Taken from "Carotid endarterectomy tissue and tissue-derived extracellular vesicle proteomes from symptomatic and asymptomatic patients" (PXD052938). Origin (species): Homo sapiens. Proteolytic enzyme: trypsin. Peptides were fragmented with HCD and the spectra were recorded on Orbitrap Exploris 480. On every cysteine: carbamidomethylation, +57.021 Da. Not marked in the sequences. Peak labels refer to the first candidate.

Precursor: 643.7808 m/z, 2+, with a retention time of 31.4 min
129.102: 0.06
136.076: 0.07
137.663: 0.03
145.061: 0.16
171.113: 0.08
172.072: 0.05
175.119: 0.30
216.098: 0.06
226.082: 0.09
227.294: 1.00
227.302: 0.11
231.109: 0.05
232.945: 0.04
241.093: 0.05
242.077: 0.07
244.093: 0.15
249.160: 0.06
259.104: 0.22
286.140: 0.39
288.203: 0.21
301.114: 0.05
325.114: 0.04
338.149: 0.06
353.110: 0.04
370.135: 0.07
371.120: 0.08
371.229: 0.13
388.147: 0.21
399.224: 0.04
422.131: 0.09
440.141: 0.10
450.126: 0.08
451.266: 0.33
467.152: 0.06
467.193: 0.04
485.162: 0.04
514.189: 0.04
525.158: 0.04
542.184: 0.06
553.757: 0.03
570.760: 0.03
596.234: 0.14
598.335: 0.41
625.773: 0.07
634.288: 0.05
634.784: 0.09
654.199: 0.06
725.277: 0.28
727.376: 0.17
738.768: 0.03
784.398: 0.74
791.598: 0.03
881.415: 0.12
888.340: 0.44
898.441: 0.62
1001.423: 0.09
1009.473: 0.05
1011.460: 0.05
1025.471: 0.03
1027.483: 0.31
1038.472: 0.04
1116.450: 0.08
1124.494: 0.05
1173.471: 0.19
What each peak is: 175.119 y1 +R; 338.149 y2 +M[+31.9898]; 467.193 y3 +E; 596.234 y4 +E; 725.277 y5 +E; 888.340 y6 +Y; 1001.423 y7 +L; 1116.450 y8 +D; 1173.471 y9 +G; 171.113 b2 +LG; 286.140 b3 +D; 399.224 b4 +L; 371.229 a4; 136.076 imm Y
Best hit: LGDLYEEEM[+31.9898]R
Certainty: 90%
Formula: C53H83N13O22S
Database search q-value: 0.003
Protein: Vimentin (VIM, P08670)
Location: 146-155
Species: Homo sapiens
Measured neutral mass: 1285.547 Da
Order not shown by the fragments: none